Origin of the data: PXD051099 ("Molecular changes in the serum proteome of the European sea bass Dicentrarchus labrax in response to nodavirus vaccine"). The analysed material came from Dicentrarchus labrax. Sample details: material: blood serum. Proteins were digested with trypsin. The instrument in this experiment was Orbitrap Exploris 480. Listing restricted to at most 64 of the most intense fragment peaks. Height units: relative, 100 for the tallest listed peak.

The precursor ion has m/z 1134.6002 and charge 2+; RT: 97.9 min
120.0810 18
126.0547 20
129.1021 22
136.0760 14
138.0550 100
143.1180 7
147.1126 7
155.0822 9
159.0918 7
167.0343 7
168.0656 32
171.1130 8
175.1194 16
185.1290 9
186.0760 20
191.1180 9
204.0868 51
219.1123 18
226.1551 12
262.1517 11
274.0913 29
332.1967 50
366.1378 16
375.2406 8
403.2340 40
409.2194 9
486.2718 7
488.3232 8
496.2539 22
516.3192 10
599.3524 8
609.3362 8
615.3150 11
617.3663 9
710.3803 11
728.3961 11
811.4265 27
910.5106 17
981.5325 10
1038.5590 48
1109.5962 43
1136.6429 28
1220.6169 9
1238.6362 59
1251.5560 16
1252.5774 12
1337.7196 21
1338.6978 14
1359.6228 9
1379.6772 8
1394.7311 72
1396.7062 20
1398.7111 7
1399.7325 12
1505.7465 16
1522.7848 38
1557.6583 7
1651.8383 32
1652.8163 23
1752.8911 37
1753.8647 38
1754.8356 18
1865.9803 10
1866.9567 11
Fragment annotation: {"120.0810": "imm F", "143.1180": "AV-CO internal", "171.1130": "AV internal", "175.1194": "y1", "185.1290": "LA internal", "191.1180": "a2", "219.1123": "b2", "262.1517": "y2", "332.1967": "b3", "375.2406": "a4", "403.2340": "b4", "409.2194": "y3", "488.3232": "a5", "496.2539": "y4", "516.3192": "b5", "599.3524": "b6-H2O", "609.3362": "y5", "617.3663": "b6", "710.3803": "y6", "728.3961": "b7-H2O", "811.4265": "y7", "910.5106": "y8", "981.5325": "y9", "1038.5590": "y10", "1109.5962": "y11", "1220.6169": "y12-H2O", "1238.6362": "y12", "1337.7196": "y13", "1394.7311": "y14", "1505.7465": "y15-NH3", "1522.7848": "y15", "1651.8383": "y16", "1752.8911": "y17", "1865.9803": "y18"}
Match: AFLALTEQGVEAGAVTTLSFSR
Confidence: 99%
Lower-ranked matches: n/a
Modifications: none
Chemical formula: C101H162N26O33
Bond coverage: 20 of 21
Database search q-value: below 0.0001
Precursor neutral mass: 2267.186 Da
Stretches of unproven order: A1-F2